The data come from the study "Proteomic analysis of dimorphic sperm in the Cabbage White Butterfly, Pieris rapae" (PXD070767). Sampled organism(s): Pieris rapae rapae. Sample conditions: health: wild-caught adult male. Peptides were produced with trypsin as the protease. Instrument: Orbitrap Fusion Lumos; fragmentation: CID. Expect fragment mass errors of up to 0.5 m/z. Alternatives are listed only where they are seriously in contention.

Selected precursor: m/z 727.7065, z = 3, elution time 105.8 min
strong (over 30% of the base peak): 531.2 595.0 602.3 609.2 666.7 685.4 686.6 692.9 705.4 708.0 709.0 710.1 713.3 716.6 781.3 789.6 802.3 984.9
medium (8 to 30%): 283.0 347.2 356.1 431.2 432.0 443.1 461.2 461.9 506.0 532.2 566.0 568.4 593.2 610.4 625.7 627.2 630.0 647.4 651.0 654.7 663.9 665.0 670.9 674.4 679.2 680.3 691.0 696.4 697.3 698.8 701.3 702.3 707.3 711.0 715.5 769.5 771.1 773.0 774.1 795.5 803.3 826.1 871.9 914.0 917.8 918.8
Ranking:
- NVQTMTYADIELTVAALAEK (confidence 90%)
PTMs: none | Elemental formula: C95H157N23O33S | Share of listed intensity explained: 21% | Bonds covered: 7 of 19 | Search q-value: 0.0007
Labelled peaks: 347.2: y3, 443.1: b4, 531.2: y5, 532.2: y5 13C, 602.3: y6, 701.3: y7, 781.3: b14-H2O++, 802.3: y8, 803.3: y8 13C, 826.1: b15++, 917.8: b17++, 984.9: y18++